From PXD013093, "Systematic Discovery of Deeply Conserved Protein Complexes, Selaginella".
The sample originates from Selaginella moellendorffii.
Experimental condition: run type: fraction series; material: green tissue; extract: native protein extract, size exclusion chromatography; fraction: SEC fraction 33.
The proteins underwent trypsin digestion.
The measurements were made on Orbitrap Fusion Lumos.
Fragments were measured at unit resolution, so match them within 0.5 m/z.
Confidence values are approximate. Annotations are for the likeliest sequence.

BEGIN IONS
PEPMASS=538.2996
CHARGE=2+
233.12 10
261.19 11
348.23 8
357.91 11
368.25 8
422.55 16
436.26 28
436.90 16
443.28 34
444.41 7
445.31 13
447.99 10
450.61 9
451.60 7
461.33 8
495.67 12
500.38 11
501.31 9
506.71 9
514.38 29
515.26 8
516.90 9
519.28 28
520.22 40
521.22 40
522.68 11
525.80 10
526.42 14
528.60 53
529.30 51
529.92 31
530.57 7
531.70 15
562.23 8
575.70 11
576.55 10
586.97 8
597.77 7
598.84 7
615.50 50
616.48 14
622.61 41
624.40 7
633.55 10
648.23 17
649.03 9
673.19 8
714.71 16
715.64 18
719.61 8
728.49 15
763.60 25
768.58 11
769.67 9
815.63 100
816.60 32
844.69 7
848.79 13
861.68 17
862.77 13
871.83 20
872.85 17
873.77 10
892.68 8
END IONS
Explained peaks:
| m/z | ion |
|---|---|
| 443.28 | y_4 |
| 514.38 | y_5 |
| 615.50 | y_6 |
| 728.49 | y_7 |
| 815.63 | y_8 |
| 261.19 | b_2 |
| 348.23 | b_3 |
| 461.33 | b_4 |
| 633.55 | b_6 |
| 844.69 | b_8 |
| 529.30 | parent-H2O^2 |
| 444.41 | y_4 M+1 |
| 515.26 | y_5 M+1 |
| 616.48 | y_6 M+1 |
| 816.60 | y_8 M+1 |
Rank 1: FISITAPNGR
Match probability: 99%
Modifications: none | Calculated monoisotopic mass: 1074.5822 Da | Precursor error: +2.3 ppm | Intensity explained: 34% | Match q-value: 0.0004 | Observed mass: 1074.585 Da | Residues whose order the peaks leave open: F1-I2, P7-N8, G9-R10